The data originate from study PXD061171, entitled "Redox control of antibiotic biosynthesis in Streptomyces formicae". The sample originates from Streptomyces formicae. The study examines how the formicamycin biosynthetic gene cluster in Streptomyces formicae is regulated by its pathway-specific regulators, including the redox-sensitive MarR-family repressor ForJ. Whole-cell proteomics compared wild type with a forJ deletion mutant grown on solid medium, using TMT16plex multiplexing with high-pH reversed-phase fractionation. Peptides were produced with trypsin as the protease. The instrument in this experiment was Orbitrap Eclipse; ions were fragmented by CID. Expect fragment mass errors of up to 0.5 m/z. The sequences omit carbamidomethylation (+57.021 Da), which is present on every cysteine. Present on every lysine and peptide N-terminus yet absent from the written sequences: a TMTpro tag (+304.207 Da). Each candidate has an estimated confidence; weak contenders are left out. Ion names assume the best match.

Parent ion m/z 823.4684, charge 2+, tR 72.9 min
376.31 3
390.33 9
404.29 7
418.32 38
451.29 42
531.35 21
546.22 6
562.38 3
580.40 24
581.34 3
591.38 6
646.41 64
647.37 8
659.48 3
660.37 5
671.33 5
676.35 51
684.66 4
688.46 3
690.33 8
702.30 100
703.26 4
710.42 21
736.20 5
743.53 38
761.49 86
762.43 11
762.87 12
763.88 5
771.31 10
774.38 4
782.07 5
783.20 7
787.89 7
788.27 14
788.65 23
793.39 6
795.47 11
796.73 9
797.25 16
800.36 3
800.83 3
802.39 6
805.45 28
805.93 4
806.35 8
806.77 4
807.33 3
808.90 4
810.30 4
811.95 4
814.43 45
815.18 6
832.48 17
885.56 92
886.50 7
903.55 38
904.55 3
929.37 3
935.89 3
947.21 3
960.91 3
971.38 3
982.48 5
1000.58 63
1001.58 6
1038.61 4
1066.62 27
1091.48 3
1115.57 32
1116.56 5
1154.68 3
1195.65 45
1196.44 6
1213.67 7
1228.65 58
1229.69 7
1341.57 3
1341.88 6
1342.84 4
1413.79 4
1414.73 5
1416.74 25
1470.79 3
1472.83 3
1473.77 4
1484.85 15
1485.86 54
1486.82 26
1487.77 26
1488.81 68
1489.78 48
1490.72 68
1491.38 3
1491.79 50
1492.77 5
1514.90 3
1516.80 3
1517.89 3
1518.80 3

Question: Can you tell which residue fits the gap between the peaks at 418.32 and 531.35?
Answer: Gap of 113.03 observed, consistent with residue mass 113.08 for leucine or isoleucine (L/I).

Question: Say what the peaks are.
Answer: 451.29: y1 +K, 580.40: y2 +E, 743.53: y3 +Y, 885.56: y5 +AA, 1000.58: y6 +D, 1115.57: y7 +D, 1228.65: y8 +L, 418.32: b1 +L, 531.35: b2 +L, 646.41: b3 +D, 761.49: b4 +D, 832.48: b5 +A, 903.55: b6 +A, 1066.62: b7 +Y, 1195.65: b8 +E, 562.38: y2-H2O, 982.48: y6-H2O, 390.33: a1, 1038.61: a7, 581.34: y2 13C, 647.37: b3 13C, 762.43: b4 13C, 886.50: y5 13C, 904.55: b6 13C, 1001.58: y6 13C, 1116.56: y7 13C, 1229.69: y8 13C

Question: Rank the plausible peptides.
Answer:
1) LLDDAAYEK	99%

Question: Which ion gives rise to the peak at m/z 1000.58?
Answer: The annotation at m/z 1000.58 is y6, which stands for the last 6 residues (DAAYEK), charge 1+.

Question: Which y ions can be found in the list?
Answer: y1, y2, y3, y5, y6, y7 and y8.